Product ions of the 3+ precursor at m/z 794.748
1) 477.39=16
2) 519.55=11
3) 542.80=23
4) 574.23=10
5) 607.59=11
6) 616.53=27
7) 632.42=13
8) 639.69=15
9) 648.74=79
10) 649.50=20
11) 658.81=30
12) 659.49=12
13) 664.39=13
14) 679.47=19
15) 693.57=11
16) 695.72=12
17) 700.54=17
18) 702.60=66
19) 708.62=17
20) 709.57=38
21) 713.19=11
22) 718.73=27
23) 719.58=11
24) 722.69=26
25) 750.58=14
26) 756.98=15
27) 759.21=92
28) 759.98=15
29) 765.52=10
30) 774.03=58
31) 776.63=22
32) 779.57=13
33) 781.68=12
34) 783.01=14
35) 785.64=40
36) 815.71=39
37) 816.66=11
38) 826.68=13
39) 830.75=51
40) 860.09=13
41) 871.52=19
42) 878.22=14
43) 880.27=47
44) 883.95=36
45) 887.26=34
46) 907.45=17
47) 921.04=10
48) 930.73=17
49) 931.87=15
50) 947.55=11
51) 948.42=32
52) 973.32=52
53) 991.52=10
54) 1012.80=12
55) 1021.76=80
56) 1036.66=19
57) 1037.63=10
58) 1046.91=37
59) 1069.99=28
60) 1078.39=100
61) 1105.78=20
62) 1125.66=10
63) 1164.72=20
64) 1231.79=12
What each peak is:
664.39 y5+
907.45 y7+
1036.66 y8+
1164.72 y9+
639.69 y10++
718.73 y12++
826.68 y14++
883.95 y15++
948.42 y16++
1021.76 y17++
1078.39 y18++
756.98 y19+++
616.53 b5+
947.55 b8+
860.09 b15++
1037.63 y8+ 13C
Shortlist:
- [Carbamidomethyl]-GIIFKDTDSALQENEELFKK | 0.70
Observed mass: 2381.222 Da

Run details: The origin of the sample is Staphylococcus aureus subsp. aureus str. Newman. Recorded for this sample: strain: Newman; material: cells; medium: chemically defined medium without methionine; treatment: methionine addition after methionine deprivation; dose: 10 mM methionine; time: 240 min after methionine addition; method: Orbitrap Elite, label-free. Proteolysis: trypsin. Fragmentation used: CID. Fragments were measured at unit resolution, so match them within 0.5 m/z.